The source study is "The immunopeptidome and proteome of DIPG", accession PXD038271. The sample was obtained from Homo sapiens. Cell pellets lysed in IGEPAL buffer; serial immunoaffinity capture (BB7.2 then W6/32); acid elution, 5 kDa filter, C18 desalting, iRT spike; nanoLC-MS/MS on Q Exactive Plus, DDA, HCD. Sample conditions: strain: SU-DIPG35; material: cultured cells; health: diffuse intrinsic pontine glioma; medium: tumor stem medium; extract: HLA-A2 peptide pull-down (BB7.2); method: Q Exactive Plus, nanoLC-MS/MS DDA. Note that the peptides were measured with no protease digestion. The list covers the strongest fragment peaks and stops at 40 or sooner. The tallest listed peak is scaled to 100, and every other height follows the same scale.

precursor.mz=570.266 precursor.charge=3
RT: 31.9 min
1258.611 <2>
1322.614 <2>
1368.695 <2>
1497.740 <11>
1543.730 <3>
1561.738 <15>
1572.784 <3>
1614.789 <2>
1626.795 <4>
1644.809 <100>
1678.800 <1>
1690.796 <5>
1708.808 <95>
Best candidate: (ac)-STRSVSSSSYRRM(ox)F - 0.60
Measured neutral mass: 1707.776 Da
Assignments:
y11: 1322.61
b13: 1543.73
y11-CH4SO: 1258.61
y13-H2O: 1561.74
p: 1708.81